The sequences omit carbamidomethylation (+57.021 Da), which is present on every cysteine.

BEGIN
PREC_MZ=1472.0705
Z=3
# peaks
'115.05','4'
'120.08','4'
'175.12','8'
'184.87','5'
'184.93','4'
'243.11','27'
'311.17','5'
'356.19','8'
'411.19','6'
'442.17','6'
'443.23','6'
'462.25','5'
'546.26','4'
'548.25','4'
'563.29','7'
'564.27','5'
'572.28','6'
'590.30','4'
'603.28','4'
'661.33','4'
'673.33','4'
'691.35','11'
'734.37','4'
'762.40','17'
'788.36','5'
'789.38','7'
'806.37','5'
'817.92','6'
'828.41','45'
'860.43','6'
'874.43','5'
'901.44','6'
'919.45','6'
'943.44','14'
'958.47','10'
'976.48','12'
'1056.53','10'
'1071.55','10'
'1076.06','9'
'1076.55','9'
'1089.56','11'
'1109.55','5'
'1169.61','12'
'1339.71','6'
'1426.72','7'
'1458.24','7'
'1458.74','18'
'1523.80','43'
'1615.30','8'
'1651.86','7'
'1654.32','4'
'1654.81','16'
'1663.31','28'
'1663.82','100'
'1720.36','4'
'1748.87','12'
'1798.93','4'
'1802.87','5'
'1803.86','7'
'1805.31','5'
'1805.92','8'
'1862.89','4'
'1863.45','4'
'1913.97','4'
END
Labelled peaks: 175.12 [y1 +R], 462.25 [y3 +WT], 563.29 [y4 +T], 828.41 [y6 +HQ], 943.44 [y7 +D], 1056.53 [y8 +L], 1169.61 [y9 +L], 1339.71 [y11 +GI], 1523.80 [y13 +PS], 762.40 [y13++], 1651.86 [y14 +Q], 1798.93 [y15 +F], 1458.24 [y25++], 115.05 [b2 +GG], 243.11 [b3 +Q], 356.19 [b4 +L], 443.23 [b5 +S], 590.30 [b6 +F], 806.37 [b8 +TD], 919.45 [b9 +L], 976.48 [b10 +G], 1089.56 [b11 +L], 817.92 [y14-NH3++], 1654.32 [y29-H2O++], 1654.81 [y29-NH3++], 572.28 [b6-H2O], 673.33 [b7-H2O], 788.36 [b8-H2O], 901.44 [b9-H2O], 958.47 [b10-H2O], 1071.55 [b11-H2O], 411.19 [int PPTD], 548.25 [int PPTDH], 564.27 [int PTDHL], 661.33 [int PPTDHL], 120.08 [F immonium], 1458.74 [y25++ isotope]
Peptide: GGQLSFTDLGLPPTDHLQASFGFQTFQPSGILLDHQTWTR (confident, 99%)
Monoisotopic mass: 4413.1818 Da
Backbone bonds with an ion: 21 of 39
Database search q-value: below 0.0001
From protein: Laminin subunit alpha-3 (LAMA3, Q16787)
Taxon: Homo sapiens
Neutral mass: 4413.190 Da
Stretches of unproven order: T7-D8, P12-D15, H16-T25, P28-S29, G30-I31, H35-Q36, W38-T39

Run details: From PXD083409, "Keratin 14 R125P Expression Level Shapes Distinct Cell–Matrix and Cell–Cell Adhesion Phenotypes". The sample comes from Homo sapiens. The study asks how the expression level of the dominant keratin 14 R125P mutation, which causes epidermolysis bullosa simplex, reshapes the adhesome and matrisome. Integrin adhesion complexes were isolated from isogenic human keratinocyte lines expressing defined ratios of wild-type and mutant K14 and quantified by label-free spectral-count proteomics. The sample was digested using trypsin. The instrument used was Q Exactive HF.